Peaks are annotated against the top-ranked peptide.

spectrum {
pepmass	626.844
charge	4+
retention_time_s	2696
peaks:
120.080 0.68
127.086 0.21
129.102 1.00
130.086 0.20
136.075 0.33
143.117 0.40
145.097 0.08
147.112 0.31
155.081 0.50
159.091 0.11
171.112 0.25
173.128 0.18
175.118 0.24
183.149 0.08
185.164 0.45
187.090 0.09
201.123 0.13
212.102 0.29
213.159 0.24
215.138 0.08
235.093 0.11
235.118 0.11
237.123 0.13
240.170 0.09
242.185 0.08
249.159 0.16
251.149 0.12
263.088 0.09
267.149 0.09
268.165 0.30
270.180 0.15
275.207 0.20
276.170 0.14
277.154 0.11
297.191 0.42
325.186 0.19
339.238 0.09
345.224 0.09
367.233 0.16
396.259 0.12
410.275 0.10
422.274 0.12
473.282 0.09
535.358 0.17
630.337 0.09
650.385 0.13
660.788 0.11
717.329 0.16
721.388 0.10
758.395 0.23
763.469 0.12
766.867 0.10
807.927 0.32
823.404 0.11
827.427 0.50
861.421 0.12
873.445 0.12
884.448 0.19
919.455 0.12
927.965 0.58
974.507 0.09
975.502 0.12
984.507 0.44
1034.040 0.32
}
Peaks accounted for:
- y1 +K, 147.112
- y2 +K, 275.207
- y3 +F, 422.274
- y4 +L, 535.358
- y5 +D, 650.385
- y6 +I, 763.469
- y11^2+, 721.388
- y13^2+ +PD, 827.427
- y14^2+ +N, 884.448
- y15^2+ +S, 927.965
- y16^2+ +L, 984.507
- y17^2+ +V, 1034.040
- b2 +IG, 171.112
- b3 +P, 268.165
- b4 +G, 325.186
- y1-H2O, 129.102
- y1-NH3, 130.086
- y16-H2O^2+, 975.502
- a2, 143.117
- a3, 240.170
- a4, 297.191
- internal GP-CO, 127.086
- internal GP, 155.081
- internal LS-CO, 173.128
- internal IV-CO, 185.164
- internal LS, 201.123
- internal NP, 212.102
- internal IV, 213.159
- internal GIV, 270.180
- internal FK, 276.170
- internal PGIV, 367.233
- F immonium, 120.080
Peptide call: IGPGIVLSNPDRPC[Carbamidomethyl]HQIDLFKK
Reliability: 0.99
Modifications: carbamidomethylation on C14 | Intensity explained: 69% | Protein match: Glycine amidinotransferase, mitochondrial (GATM, P50440) | Residues: 311-332 | Neutral mass: 2503.347 Da | Residues the ladder does not order: I1-G2, P10-D11, R12-Q16

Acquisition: The biological material was derived from Homo sapiens. Conditions of this sample: clinical group: histologically normal; time: fetal; material: liver; extract: basic reversed-phase peptide fractionation; method: basic reversed-phase fractionation, LTQ Orbitrap Elite; fraction: 02. The spectra were recorded with HCD fragmentation.